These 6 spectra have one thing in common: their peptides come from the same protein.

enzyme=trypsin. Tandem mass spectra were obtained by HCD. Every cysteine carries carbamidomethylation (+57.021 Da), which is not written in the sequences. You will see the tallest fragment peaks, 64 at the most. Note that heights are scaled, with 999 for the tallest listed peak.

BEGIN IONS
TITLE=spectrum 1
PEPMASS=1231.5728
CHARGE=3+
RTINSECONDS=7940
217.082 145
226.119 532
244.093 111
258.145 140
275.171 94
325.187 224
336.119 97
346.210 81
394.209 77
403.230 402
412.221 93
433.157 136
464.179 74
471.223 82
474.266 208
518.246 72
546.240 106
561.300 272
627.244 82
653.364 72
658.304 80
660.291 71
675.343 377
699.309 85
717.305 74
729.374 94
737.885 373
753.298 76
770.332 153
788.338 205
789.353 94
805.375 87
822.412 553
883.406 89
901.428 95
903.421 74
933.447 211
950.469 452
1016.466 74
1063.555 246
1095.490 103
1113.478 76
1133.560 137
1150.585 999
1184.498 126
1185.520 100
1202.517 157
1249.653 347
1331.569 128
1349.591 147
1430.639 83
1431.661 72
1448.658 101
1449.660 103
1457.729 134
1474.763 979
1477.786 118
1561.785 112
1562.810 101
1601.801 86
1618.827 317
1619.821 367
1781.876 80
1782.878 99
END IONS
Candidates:
1. TDTDLGGGALDDAFVGYDQYGSPQVSLQFNSAGAQK (prob. 0.99)
What each peak is:
217.082,b2
226.119,internal PQ
244.093,internal DQ
258.145,y2-NH3
275.171,y2
325.187,internal PQV
336.119,internal GYD
346.210,y3
403.230,y4
412.221,internal SPQV
433.157,b4
464.179,internal GYDQ
474.266,y5
518.246,a5
546.240,b5
561.300,y6
653.364,internal PQVSLQ
660.291,b7
675.343,y7
717.305,b8
729.374,y14-NH3^2
737.885,y14^2
770.332,b9-H2O
788.338,b9
805.375,y8-NH3
822.412,y8
883.406,b10-H2O
901.428,b10
933.447,y9-NH3
950.469,y9
1063.555,y10
1113.478,b12-H2O
1133.560,y11-NH3
1150.585,y11
1184.498,b13-H2O
1202.517,b13
1249.653,y12
1331.569,b14-H2O
1349.591,b14
1430.639,b15-H2O
1448.658,b15
1449.660,b15 M+1
1457.729,y14-NH3
1474.763,y14
1561.785,y15
1601.801,y16-NH3
1618.827,y16
1619.821,y16 M+1
1781.876,y17
1782.878,y17 M+1

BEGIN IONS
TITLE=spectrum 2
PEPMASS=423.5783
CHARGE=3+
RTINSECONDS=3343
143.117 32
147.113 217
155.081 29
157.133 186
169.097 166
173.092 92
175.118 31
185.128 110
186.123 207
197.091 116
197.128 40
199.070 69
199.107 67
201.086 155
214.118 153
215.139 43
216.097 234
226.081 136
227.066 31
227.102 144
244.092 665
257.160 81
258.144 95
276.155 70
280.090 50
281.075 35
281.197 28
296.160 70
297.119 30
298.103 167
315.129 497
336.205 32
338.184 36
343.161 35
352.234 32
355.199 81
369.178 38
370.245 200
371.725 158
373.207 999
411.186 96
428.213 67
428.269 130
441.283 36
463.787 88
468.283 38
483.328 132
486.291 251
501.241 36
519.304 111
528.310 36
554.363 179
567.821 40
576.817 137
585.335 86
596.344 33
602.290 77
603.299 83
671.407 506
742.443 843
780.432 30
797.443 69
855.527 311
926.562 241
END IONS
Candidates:
1. VNEALAGKLPEK (prob. 0.99)
What each peak is:
147.113,y1
157.133,internal AL-CO
173.092,internal EA-CO
185.128,internal AL
186.123,a2
197.091,b2-NH3
199.107,internal PE-CO
201.086,internal EA
214.118,b2
216.097,internal NE-CO
226.081,internal NE-H2O
227.102,internal PE
244.092,internal NE
257.160,internal AGK
258.144,y2-H2O
276.155,y2
297.119,internal NEA-H2O
315.129,internal NEA
336.205,y6^2
343.161,b3
355.199,y3-H2O
370.245,internal LAGK
371.725,y7^2
373.207,y3
428.213,internal NEAL
428.269,y8^2
463.787,y9^2
468.283,y4-H2O
486.291,y4
519.304,y10-H2O^2
528.310,y10^2
576.817,y11-NH3^2
671.407,y6
742.443,y7
855.527,y8
926.562,y9

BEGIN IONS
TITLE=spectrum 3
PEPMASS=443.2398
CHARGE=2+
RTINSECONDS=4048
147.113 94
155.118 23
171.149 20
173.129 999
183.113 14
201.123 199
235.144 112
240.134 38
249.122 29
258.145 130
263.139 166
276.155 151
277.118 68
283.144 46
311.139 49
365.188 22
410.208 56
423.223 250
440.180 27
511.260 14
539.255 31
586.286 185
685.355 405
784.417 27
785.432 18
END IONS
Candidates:
1. TVVYFEK (prob. 0.99)
What each peak is:
147.113,y1
173.129,a2
183.113,b2-H2O
201.123,b2
235.144,internal VY-CO
249.122,internal FE-CO
258.145,y2-H2O
263.139,internal VY
276.155,y2
277.118,internal FE
283.144,internal YF-CO
311.139,internal YF
410.208,internal VYF
423.223,y3
440.180,internal YFE
586.286,y4
685.355,y5
784.417,y6

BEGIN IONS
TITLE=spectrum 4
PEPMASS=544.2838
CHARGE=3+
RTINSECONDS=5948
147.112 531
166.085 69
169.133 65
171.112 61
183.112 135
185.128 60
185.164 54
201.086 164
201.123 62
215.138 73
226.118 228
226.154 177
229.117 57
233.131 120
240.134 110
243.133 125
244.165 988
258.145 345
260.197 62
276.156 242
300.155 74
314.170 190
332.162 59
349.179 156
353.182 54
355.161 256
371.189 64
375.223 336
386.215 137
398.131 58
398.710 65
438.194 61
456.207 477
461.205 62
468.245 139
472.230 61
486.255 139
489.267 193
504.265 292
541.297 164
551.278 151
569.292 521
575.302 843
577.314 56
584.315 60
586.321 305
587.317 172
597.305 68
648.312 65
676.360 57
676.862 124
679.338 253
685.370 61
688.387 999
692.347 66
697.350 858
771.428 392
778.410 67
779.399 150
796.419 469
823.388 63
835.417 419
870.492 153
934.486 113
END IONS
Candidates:
1. TPQELQVM[+15.9949]IAEVEK (prob. 0.99)
What each peak is:
147.112,y1
171.112,a2
185.128,internal IA
201.086,internal AE
201.123,internal EV-CO
215.138,internal EL-CO
226.118,internal PQ
229.117,internal EV
243.133,internal EL
258.145,y2-H2O
276.156,y2
300.155,internal AEV
314.170,internal IAE
332.162,internal M[+15.9949]IA
353.182,internal QEL-H2O
355.161,internal PQE
371.189,internal QEL
375.223,y3
438.194,b4-H2O
456.207,b4
461.205,internal M[+15.9949]IAE
468.245,internal PQEL
486.255,y4-H2O
504.265,y4
541.297,a5
551.278,b5-H2O
569.292,b5
575.302,y5
679.338,b6-H2O
688.387,y6
697.350,b6
771.428,y7-CH4SO
778.410,b7-H2O
779.399,b7-NH3
796.419,b7
835.417,y7
870.492,y8-CH4SO
934.486,y8

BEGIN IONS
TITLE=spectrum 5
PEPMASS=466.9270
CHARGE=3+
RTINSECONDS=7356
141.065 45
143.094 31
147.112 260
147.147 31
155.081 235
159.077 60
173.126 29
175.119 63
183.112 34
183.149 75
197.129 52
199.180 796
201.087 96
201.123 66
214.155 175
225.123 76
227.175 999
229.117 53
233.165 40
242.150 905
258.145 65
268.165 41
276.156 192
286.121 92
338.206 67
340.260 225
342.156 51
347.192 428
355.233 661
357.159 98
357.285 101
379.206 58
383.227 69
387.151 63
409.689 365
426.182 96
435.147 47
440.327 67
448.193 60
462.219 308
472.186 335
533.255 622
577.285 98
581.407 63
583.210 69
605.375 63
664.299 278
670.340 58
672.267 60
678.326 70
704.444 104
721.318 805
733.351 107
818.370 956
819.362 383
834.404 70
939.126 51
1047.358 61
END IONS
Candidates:
1. ILIQLPGMADAEK (prob. 0.99)
What each peak is:
147.112,y1
155.081,internal PG
199.180,a2
201.087,internal AE
214.155,internal IQ-CO
227.175,b2
242.150,internal IQ
258.145,y2-H2O
268.165,internal LPG
276.156,y2
286.121,internal PGM
340.260,b3
347.192,y3
355.233,internal LIQ
357.159,internal PGMA
387.151,internal ADAE
409.689,y8^2
462.219,y4
472.186,internal PGMAD
533.255,y5
581.407,b5
664.299,y6
721.318,y7
818.370,y8

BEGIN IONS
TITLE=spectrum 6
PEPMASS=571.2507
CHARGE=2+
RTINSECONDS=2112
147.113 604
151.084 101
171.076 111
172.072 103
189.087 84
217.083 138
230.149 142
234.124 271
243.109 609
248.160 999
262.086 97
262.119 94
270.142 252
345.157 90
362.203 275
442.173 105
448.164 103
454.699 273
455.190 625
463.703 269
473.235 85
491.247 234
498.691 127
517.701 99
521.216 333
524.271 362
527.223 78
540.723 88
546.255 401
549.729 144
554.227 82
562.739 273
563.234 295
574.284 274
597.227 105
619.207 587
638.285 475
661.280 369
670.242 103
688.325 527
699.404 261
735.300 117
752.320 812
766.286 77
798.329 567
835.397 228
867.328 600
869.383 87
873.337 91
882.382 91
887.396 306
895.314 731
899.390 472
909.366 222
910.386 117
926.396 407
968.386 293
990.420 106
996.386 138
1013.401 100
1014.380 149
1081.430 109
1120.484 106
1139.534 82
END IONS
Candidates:
1. AGNFNM[+15.9949]ENTK (prob. 0.99)
What each peak is:
147.113,y1
230.149,y2-H2O
243.109,b3
248.160,y2
362.203,y3
473.235,y4-H2O
491.247,y4
527.223,y9-NH3^2
562.739,prec-NH3^2
574.284,y5-CH4SO
638.285,y5
688.325,y6-CH4SO
735.300,y6-NH3
752.320,y6
835.397,y7-CH4SO
899.390,y7

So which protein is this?
Protein translocase subunit SecD (secD, Q6MKZ2, Bdellovibrio bacteriovorus).

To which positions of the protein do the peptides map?
ILIQLPGMADAEK (179-191), TPQELQVMIAEVEK (212-225), AGNFNMENTK (226-235), VNEALAGKLPEK (243-254), TVVYFEK (255-261), TDTDLGGGALDDAFVGYDQYGSPQVSLQFNSAGAQK (279-314).

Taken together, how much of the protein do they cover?
92 of its 564 residues (16%).